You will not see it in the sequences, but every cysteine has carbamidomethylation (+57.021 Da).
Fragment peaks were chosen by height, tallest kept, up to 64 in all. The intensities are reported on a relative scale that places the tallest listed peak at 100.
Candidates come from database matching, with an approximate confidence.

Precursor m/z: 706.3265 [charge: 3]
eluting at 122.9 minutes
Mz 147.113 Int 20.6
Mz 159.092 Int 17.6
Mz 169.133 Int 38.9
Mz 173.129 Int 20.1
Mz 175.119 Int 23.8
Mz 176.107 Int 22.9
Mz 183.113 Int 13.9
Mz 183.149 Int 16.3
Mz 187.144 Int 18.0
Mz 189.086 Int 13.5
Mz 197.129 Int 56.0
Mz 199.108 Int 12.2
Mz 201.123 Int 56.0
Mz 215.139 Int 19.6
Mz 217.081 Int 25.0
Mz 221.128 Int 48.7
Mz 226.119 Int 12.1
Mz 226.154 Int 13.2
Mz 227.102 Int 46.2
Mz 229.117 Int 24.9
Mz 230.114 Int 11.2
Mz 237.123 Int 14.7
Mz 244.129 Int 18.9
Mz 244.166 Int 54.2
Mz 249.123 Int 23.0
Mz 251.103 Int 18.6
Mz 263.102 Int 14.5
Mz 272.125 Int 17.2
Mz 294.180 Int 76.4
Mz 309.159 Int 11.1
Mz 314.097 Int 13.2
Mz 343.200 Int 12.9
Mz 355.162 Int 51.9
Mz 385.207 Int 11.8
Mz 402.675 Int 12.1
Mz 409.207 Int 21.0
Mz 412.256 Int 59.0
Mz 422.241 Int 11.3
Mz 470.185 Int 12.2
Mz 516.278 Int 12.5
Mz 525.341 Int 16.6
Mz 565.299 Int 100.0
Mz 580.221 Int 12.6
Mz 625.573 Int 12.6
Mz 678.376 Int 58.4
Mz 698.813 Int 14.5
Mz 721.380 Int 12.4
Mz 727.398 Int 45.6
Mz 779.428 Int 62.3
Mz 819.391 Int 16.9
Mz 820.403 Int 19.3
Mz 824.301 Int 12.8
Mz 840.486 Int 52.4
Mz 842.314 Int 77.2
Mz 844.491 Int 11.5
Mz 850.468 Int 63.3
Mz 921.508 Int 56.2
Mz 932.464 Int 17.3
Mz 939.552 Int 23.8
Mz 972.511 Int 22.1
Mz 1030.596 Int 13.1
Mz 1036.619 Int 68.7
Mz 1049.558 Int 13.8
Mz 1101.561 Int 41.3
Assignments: 147.113 y1, 221.128 a2, 226.119 internal-AAT-H2O, 244.129 internal-AAT, 249.123 b2, 272.125 internal-GVD, 294.180 y2, 355.162 internal-PEQ, 385.207 internal-IGVD, 409.207 y3, 470.185 internal-DPEQ, 516.278 y10-H2O²⁺, 565.299 y5, 580.221 b5, 678.376 y6, 779.428 y7, 824.301 b7-H2O, 842.314 b7, 850.468 y8, 921.508 y9, 1049.558 y10
Proposed peptide: FTDDTFDPEQAATIGVDFK
Match probability: 99%
Chemical formula: C95H137N21O34
Theoretical neutral mass: 2115.9637 Da
Error: -2.8 ppm
Explained intensity: 43%
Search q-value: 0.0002

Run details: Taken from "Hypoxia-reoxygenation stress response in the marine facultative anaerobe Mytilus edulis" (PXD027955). Derived from Mytilus edulis. Experimental condition: material: digestive gland mitochondria; extract: phosphoprotein enrichment; treatment: hypoxia-reoxygenation (10 min anoxia, 15 min reoxygenation). Protein cleavage by trypsin. Acquisition was done on Q Exactive.